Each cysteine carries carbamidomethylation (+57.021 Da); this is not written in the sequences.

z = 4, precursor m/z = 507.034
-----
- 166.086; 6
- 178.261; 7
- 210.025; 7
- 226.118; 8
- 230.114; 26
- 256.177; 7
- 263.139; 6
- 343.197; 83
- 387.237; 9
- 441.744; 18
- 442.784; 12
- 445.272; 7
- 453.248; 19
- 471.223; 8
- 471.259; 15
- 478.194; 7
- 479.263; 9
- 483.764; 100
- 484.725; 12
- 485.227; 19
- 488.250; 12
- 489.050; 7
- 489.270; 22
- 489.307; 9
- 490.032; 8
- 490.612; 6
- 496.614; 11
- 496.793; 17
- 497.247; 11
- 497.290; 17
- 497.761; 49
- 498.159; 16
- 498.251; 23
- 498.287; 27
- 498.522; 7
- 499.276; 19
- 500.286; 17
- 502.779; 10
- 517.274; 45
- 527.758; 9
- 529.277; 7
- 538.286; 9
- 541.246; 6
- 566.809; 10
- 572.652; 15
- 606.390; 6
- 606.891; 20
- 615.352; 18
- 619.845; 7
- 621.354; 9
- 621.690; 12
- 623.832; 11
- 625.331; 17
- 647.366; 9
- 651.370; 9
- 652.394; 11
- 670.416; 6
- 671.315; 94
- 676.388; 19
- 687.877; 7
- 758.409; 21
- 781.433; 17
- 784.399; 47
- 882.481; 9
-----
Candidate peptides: {"HVRIPSIDDVNKLLDKY": "90%"}
Share of listed intensity explained: 16%; Cleavages seen: 7 of 16; Taxon: Chlamydomonas reinhardtii
Peak annotations: b13+++ = 496.61 | y8++ = 496.79 | y8++ isotope = 497.29 | prec-NH3++++ = 502.78 | b9++ = 517.27 | y4 = 538.29 | b10++ = 566.81 | b15+++ = 572.65 | b16+++ = 615.35 | b11++ = 623.83 | y5 = 651.37 | b12++ = 687.88

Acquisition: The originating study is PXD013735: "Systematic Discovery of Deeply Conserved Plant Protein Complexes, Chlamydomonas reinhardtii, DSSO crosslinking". This sample is of Chlamydomonas reinhardtii origin. Recorded for this sample: run type: fraction series; strain: UTEX 90; material: whole-cell native extract; treatment: DSSO crosslinking (0.5 mM, 1 hour); extract: size exclusion chromatography fraction of native extract; fraction: SEC fraction 14. The proteins had been digested by chymotrypsin. Spectra were acquired by CID fragmentation; the instrument was Orbitrap Fusion Lumos.